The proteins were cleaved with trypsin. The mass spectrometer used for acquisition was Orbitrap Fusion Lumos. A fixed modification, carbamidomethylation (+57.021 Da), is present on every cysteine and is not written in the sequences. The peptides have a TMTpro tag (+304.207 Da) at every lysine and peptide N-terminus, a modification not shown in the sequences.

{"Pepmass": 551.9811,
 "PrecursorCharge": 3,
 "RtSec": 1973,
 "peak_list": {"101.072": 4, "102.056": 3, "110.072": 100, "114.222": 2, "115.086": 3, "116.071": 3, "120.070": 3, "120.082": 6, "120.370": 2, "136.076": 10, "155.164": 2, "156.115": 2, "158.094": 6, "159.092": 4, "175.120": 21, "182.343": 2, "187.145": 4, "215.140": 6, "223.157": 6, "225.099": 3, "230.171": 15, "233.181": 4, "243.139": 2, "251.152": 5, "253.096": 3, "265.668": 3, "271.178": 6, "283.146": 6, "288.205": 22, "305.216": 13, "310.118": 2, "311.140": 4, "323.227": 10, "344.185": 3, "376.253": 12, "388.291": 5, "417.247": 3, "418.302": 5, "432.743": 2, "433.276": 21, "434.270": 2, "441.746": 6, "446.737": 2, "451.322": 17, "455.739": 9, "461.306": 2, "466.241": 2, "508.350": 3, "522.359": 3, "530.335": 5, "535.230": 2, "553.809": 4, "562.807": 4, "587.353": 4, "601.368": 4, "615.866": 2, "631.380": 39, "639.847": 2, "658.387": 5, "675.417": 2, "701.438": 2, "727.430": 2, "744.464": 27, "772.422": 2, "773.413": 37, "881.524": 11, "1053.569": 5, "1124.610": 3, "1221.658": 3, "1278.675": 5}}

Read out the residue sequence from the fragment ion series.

The precursor has m/z 551.9811 and charge 3+, which gives a neutral mass of 1652.921 Da.

From the C-terminus, the y series, with water plus one proton (19.018) as its origin:
y1 175.120: +156.102 = R
y2 288.205: +113.085 = L/I
y3 417.247: +129.042 = E
y5 631.380: +214.133 = a gap, perhaps L/I + T
y6 744.464: +113.084 = L/I
y7 881.524: +137.060 = H
y9 1053.569: +172.045 = a gap, perhaps D + G
y11 1221.658: +168.089 = a gap, perhaps A + P
y12 1278.675: +57.017 = G
Spacing between the final y ion and MH+: 375.25 = A with the terminal +304.21

b ions, from the N-terminus, starting at a proton (1.007):
b1 376.253: +375.246 = A with the terminal +304.21
b2 433.276: +57.023 = G
b3 530.335: +97.059 = P
b4 601.368: +71.033 = A
b5 658.387: +57.019 = G
b6 773.413: +115.026 = D
b ion 1124.610: +351.197 = a gap, left open

Given the precursor mass, the b ion at 1124.610 and the y ion at 631.380 break bonds that are 101.05 apart: T
Given the precursor mass, the b ion at 1124.610 and the y ion at 417.247 break bonds that are 113.08 apart: L/I

The sequence assigned to this spectrum is AGPAGDHITLELR, and its computed mass is 1652.917 Da. The ladders do not distinguish L from I.

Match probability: 99%
Annotation: 102.06 = imm E | 110.07 = imm H | 158.09 = y1-NH3+ | 175.12 = y1+ | 187.15 = int(IT-CO) | 215.14 = int(IT) | 223.16 = int(HI-CO) | 225.10 = int(DH-CO) | 251.15 = int(HI) | 253.10 = int(DH) | 265.67 = y4++ | 271.18 = y2-NH3+ | 288.21 = y2+ | 305.22 = tag ion | 310.12 = int(GDH) | 344.19 = int(TLE) | 376.25 = b1+ | 417.25 = y3+ | 433.28 = b2+ | 446.74 = b7-H2O++ | 455.74 = b7++ | 530.34 = b3+ | 553.81 = b9-H2O++ | 562.81 = b9++ | 601.37 = b4+ | 631.38 = y5+ | 639.85 = y12++ | 658.39 = b5+ | 727.43 = y6-NH3+ | 744.46 = y6+ | 773.41 = b6+ | 881.52 = y7+ | 1053.57 = y9+ | 1124.61 = b9+ | 1221.66 = y11+ | 1278.68 = y12+